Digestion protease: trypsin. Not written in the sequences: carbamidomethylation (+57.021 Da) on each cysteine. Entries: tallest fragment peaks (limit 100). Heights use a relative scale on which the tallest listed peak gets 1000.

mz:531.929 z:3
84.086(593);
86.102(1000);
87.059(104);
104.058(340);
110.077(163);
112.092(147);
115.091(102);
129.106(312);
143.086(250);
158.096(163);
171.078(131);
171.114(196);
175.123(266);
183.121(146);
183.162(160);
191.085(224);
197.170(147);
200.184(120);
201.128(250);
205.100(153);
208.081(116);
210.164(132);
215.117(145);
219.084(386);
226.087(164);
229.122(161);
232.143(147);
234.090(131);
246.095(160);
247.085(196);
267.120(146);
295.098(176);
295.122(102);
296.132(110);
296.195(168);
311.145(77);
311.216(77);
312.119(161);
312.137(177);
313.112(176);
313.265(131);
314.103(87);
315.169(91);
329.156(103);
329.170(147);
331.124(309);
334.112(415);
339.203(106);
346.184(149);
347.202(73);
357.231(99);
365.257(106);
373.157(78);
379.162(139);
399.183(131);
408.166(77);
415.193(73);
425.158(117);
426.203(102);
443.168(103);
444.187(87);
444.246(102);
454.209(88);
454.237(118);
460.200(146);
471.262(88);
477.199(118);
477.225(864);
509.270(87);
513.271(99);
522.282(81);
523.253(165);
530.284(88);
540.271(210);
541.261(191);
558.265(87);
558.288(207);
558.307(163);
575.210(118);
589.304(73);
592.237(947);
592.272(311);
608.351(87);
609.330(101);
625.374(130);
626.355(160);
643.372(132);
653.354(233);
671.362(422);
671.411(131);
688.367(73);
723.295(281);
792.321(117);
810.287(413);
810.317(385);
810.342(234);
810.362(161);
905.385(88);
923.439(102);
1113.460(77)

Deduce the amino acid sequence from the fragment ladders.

At charge 3+, a precursor m/z of 531.929 gives a neutral mass of 1592.765 Da.

Reading the y ions from the C-terminus, with water plus a proton (19.018) as the start:
y1 175.123: +156.105 = R
y2 232.143: +57.020 = G
y3 346.184: +114.041 = N
y4 477.225: +131.041 = M
y5 592.237: +115.012 = D
y6 723.295: +131.058 = M
y7 810.317: +87.022 = S
MH+ exceeds the last y ion by 783.46, corresponding to an open gap

b ladder from the N-terminus, baseline proton = 1.007:
b? 471.262: +470.255 = an open gap
b? 558.288: +87.026 = S
b? 671.362: +113.074 = L/I

The complement of y 810.317 lies 113.10 from b 671.362: L/I

That gives [470.255]SLLSMDMNGR; these steps do not settle the rest. L stands for leucine or isoleucine, which have the same mass.

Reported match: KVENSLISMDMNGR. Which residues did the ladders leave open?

470.255 Da is KVEN, whose residues add up to 470.249.
Whole peptide: calculated 1592.765 Da, measured 1592.765.

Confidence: 99%
Fragment ions: 592.237 = y5; 477.225 = y4; 671.362 = b6; 334.112 = int. SMD; 810.317 = y7; 331.124 = int. ENS; 723.295 = y6; 175.123 = y1; 653.354 = b6-H2O; 540.271 = b5-H2O; 558.288 = b5; 541.261 = b5-NH3; 313.112 = int. ENS-H2O; 158.096 = y1-NH3; 346.184 = y3; 232.143 = y2; 460.200 = y4-NH3; 215.117 = y2-NH3; 210.164 = b2-H2O; 643.372 = a6; 454.237 = b4-NH3; 575.210 = y5-NH3; 792.321 = y7-H2O; 339.203 = b3-H2O; 329.156 = y3-NH3; 923.439 = y8; 315.169 = int. NSL; 905.385 = y8-H2O; 471.262 = b4